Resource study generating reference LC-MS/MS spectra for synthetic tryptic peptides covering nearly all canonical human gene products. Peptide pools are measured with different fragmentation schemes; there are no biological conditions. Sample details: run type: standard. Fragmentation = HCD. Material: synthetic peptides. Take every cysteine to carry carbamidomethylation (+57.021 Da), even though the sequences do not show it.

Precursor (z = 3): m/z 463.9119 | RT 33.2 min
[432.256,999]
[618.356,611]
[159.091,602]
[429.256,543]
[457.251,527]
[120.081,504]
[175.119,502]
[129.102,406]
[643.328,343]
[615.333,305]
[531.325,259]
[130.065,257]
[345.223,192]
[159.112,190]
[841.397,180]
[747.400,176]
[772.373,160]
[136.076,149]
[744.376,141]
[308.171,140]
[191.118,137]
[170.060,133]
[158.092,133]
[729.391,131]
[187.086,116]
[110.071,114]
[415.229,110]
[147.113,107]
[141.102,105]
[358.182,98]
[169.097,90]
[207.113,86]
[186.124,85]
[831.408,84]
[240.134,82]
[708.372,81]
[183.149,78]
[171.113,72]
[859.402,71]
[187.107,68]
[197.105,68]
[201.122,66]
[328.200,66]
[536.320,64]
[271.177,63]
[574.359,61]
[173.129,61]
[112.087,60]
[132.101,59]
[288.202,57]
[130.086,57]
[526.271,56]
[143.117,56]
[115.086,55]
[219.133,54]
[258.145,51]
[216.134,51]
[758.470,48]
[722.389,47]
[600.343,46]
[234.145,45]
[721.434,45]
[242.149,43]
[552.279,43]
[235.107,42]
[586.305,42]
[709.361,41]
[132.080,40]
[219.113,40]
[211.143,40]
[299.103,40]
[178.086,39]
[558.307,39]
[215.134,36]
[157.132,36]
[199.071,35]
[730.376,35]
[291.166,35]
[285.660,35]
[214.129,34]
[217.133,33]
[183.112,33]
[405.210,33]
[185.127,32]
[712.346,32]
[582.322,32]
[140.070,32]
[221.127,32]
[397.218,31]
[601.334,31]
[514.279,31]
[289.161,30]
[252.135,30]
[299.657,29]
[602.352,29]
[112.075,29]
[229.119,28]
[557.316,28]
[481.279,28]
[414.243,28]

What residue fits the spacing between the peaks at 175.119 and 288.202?
Subtraction gives 113.083, which matches the residue mass of leucine or isoleucine (L/I) (113.084).

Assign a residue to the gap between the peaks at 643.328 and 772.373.
The gap is 129.045, which matches glutamate (E), residue mass 129.043.

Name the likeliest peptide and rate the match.
GRSGVWESVSGLR (very strong)

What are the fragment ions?
112.087 = imm R-NH3, 143.117 = internal GL-CO, 158.092 = y1-NH3+, 159.091 = imm W, 159.112 = internal SV-CO, 169.097 = internal SV-H2O, 171.113 = internal GL, 175.119 = y1+, 187.107 = internal SV, 197.105 = b2-NH3+, 214.129 = b2+, 240.134 = internal SGL-H2O, 258.145 = internal SGL, 271.177 = y2-NH3+, 288.202 = y2+, 328.200 = y3-NH3+, 345.223 = y3+, 358.182 = b4+, 414.243 = y4-H2O+, 415.229 = y4-NH3+, 429.256 = a5+, 432.256 = y4+, 457.251 = b5+, 531.325 = y5+, 600.343 = y6-H2O+, 601.334 = y6-NH3+, 615.333 = a6+, 618.356 = y6+, 643.328 = b6+, 729.391 = y7-H2O+, 730.376 = y7-NH3+, 744.376 = a7+, 747.400 = y7+, 772.373 = b7+, 831.408 = a8+, 841.397 = b8-H2O+, 859.402 = b8+

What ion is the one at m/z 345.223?
What appears at m/z 345.223 is y3+, namely the last 3 residues (GLR), charge 1+.

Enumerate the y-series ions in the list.
y1, y2, y3, y4, y5, y6 and y7.